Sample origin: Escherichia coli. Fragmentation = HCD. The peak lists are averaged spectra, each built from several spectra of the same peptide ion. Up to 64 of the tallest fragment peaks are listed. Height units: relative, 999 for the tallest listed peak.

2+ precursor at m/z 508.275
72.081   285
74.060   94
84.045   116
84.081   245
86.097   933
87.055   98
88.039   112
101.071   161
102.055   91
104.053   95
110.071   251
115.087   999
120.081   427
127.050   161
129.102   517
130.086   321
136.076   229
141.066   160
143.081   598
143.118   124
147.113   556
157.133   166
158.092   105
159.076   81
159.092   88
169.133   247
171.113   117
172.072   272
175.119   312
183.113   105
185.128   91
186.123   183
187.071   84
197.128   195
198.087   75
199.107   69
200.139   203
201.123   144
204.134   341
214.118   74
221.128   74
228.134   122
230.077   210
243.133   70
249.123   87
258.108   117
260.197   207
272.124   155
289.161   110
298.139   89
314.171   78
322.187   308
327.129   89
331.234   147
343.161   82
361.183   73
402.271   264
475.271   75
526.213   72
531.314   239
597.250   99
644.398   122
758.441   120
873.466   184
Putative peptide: AADNLEAAIK
Reliability: 99%
Competing matches: none found
Formula: C43H74N12O16
Intensity explained: 50%
Bond coverage: 8 of 9
Fragment annotation:
72.081   285 [?]
74.060   94 [?]
84.045   116 [immonium E-H2O]
84.081   245 [immonium K-NH3]
86.097   933 [immonium L/I]
87.055   98 [immonium N]
88.039   112 [immonium D]
101.071   161 [?]
102.055   91 [immonium E]
104.053   95 [?]
110.071   251 [?]
115.087   999 [a2]
120.081   427 [?]
127.050   161 [?]
129.102   517 [y1-H2O]
130.086   321 [y1-NH3]
136.076   229 [?]
141.066   160 [?]
143.081   598 [b2]
143.118   124 [?]
147.113   556 [y1]
157.133   166 [?]
158.092   105 [?]
159.076   81 [?]
159.092   88 [?]
169.133   247 [?]
171.113   117 [?]
172.072   272 [?]
175.119   312 [?]
183.113   105 [?]
185.128   91 [?]
186.123   183 [?]
187.071   84 [?]
197.128   195 [?]
198.087   75 [?]
199.107   69 [?]
200.139   203 [?]
201.123   144 [?]
204.134   341 [?]
214.118   74 [?]
221.128   74 [?]
228.134   122 [?]
230.077   210 [?]
243.133   70 [?]
249.123   87 [?]
258.108   117 [b3]
260.197   207 [y2]
272.124   155 [int(EAA)]
289.161   110 [?]
298.139   89 [?]
314.171   78 [int(LEA)]
322.187   308 [?]
327.129   89 [?]
331.234   147 [y3]
343.161   82 [int(DNL)]
361.183   73 [?]
402.271   264 [y4]
475.271   75 [?]
526.213   72 [?]
531.314   239 [y5]
597.250   99 [b6-NH3]
644.398   122 [y6]
758.441   120 [y7]
873.466   184 [y8]